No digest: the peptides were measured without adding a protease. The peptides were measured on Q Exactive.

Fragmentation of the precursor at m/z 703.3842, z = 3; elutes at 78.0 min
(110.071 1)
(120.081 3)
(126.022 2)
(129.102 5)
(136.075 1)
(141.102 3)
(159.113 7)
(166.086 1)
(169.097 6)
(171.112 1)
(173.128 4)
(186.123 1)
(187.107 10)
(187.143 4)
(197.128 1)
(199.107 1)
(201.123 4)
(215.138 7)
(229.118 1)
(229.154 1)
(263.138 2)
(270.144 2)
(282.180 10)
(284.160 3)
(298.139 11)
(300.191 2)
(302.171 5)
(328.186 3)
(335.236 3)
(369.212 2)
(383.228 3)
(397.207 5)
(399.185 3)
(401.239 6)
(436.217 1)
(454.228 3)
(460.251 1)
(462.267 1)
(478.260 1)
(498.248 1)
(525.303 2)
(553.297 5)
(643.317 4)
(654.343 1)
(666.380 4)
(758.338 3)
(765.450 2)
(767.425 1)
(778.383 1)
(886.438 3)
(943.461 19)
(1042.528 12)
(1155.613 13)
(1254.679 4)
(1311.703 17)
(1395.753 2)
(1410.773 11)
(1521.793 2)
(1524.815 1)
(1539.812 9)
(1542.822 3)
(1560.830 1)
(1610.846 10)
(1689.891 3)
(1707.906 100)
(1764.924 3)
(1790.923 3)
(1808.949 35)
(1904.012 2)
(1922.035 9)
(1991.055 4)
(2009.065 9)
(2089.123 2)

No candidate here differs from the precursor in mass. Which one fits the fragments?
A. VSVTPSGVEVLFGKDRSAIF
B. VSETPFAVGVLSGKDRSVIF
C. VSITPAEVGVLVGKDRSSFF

Best fit: C
Matching the b and y ions to the spectrum gives 4 for A, 4 for B and 19 for C.

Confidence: firm
Assigned peaks: {"imm(F)": 120.081, "a2": 159.113, "y1": 166.086, "b2-H2O": 169.097, "internal TP-CO": 171.112, "internal SI-CO": 173.128, "internal GK": 186.123, "b2": 187.107, "internal IT-CO": 187.143, "internal IT-H2O": 197.128, "internal TP": 199.107, "internal SI": 201.123, "internal IT": 215.138, "internal EV": 229.118, "internal TPA": 270.144, "b3-H2O": 282.180, "internal SIT-H2O": 284.160, "internal PAE": 298.139, "b3": 300.191, "internal SIT": 302.171, "b4-H2O": 383.228, "internal PAEV": 397.207, "internal TPAE": 399.185, "b4": 401.239, "internal PAEVG": 454.228, "internal PAEVGV": 553.297, "y5": 643.317, "y6": 758.338, "y7": 886.438, "y8": 943.461, "y9": 1042.528, "y10": 1155.613, "y11": 1254.679, "y12": 1311.703, "y13": 1410.773, "y14-H2O": 1521.793, "y14": 1539.812, "y15": 1610.846, "y16-H2O": 1689.891, "y16": 1707.906, "y17": 1808.949, "y18-H2O": 1904.012, "y18": 1922.035, "y19-H2O": 1991.055, "y19": 2009.065}